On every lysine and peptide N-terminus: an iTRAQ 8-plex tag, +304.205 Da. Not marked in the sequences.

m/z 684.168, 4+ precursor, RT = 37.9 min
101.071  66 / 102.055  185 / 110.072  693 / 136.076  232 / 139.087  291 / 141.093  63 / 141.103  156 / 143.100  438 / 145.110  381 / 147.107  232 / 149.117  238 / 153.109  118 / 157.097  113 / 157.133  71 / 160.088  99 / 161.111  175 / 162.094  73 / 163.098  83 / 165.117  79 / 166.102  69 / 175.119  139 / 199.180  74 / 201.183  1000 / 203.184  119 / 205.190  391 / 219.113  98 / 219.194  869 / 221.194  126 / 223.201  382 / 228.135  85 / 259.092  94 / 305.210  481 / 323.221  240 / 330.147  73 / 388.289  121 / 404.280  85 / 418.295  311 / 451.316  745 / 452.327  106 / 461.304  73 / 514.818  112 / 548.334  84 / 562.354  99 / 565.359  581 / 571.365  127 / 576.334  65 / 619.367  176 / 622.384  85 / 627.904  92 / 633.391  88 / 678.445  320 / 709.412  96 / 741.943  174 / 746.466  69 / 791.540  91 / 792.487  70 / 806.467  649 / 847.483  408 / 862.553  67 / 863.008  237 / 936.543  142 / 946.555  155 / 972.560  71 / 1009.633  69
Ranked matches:
#1 KYQILNNEIFAILNK: 99%
Modified residues: only the fixed ones; Molecular formula: C106[13C]21H209N30[15N]3O32; Monoisotopic mass: 2732.6357 Da; Explained intensity: 32%; Backbone bonds with an ion: 10 of 14; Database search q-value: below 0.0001; Order not shown by the fragments: K1-Q3, A11-I12
Matched peaks: [(451.316, "y1 +K"), (565.359, "y2 +N"), (678.445, "y3 +L"), (1009.633, "y6 +FAI"), (514.818, "b3++ +KYQ"), (571.365, "b4++ +I"), (627.904, "b5++ +L"), (741.943, "b7++ +NN"), (806.467, "b8++ +E"), (863.008, "b9++ +I"), (936.543, "b10++ +F"), (548.334, "y2-NH3"), (562.354, "b4-H2O++"), (101.071, "imm(Q)"), (102.055, "imm(E)"), (136.076, "imm(Y)"), (305.210, "whole tag")]

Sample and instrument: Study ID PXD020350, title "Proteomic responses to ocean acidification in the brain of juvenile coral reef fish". Sample source (organism): Acanthochromis polyacanthus. The proteins had been digested by trypsin. The measurements were made on Q Exactive HF.